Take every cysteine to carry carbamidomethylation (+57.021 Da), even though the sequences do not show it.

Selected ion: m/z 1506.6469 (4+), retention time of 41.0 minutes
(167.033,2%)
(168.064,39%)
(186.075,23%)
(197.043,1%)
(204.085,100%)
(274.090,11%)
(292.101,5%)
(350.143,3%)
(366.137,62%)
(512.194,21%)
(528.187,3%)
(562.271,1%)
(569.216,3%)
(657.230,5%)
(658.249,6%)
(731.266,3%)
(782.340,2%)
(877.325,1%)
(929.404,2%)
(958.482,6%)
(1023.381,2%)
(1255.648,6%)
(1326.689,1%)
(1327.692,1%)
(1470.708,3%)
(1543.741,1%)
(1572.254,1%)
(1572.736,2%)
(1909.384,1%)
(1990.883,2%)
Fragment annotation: y5 = 562.271; y8 = 958.482; y11 = 1255.648; y12 = 1326.689; b7 = 782.340; b8 = 929.404; oxonium HexNAc-2H2O = 168.064; oxonium HexNAc-H2O = 186.075; oxonium HexNAc = 204.085; oxonium NeuAc-H2O = 274.090; oxonium NeuAc = 292.101; oxonium HexHexNAc = 366.137; oxonium HexHexNAcFuc = 512.194; oxonium Hex2HexNAc = 528.187; oxonium HexHexNAcNeuAc = 657.230; Y1 2+ = 1470.708; Y1+Fuc 2+ = 1543.741; Y2 2+ = 1572.254; y12 iso1 = 1327.692
Candidates:
- NPNNDQVFPN[+3284.1741]GTLAPSIPIWGGSWR via the M+2 peak | 0.90
Elemental formula: C250H386N44O126; Bonds covered: 6 of 24; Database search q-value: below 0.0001; Neutral mass: 6022.558 Da (M+2 peak); Order taken from the database: N1-V7, P9-L13, P15-I17, P18-W20, G21-R25

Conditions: Protease: trypsin. Fragmentation technique: HCD.